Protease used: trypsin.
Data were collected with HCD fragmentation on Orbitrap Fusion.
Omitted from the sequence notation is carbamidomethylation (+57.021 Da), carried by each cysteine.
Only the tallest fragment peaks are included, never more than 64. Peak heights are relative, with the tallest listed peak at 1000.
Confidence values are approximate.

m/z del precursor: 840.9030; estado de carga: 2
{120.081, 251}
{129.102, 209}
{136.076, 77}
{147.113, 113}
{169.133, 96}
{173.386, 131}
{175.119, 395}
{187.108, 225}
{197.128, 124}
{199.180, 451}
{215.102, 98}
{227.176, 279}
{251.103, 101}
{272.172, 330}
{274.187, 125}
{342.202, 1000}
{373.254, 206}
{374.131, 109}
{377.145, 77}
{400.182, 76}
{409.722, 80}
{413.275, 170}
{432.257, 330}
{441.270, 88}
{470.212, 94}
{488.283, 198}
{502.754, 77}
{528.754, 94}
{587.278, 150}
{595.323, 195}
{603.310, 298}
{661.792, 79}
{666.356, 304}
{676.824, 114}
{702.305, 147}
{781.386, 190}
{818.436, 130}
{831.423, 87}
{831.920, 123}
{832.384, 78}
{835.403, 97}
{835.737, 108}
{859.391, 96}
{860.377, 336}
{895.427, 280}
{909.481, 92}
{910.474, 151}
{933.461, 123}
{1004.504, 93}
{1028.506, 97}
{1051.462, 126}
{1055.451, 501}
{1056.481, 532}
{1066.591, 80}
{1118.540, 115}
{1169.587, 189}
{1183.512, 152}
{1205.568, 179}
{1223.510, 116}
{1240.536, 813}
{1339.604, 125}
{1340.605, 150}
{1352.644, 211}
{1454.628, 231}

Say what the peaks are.
136.076 imm(Y), 175.119 y1, 187.108 int(DV-CO), 199.180 a2, 215.102 int(DV), 227.176 b2, 251.103 int(YS), 274.187 y2, 342.202 b3, 400.182 int(DVGQ), 413.275 a4, 432.257 y4, 441.270 b4, 595.323 y5, 661.792 y12-NH3++, 666.356 y6, 781.386 y7, 832.384 prec-NH3++, 895.427 y8, 1055.451 y9, 1183.512 y10, 1223.510 y11-NH3, 1240.536 y11, 1339.604 y12, 1340.605 y12 M+1, 1454.628 y13

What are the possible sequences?
LLDVGQCNDAYSAVR (secure)

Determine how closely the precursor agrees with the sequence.
A theoretical m/z of 840.9041 puts the error at -1.4 ppm.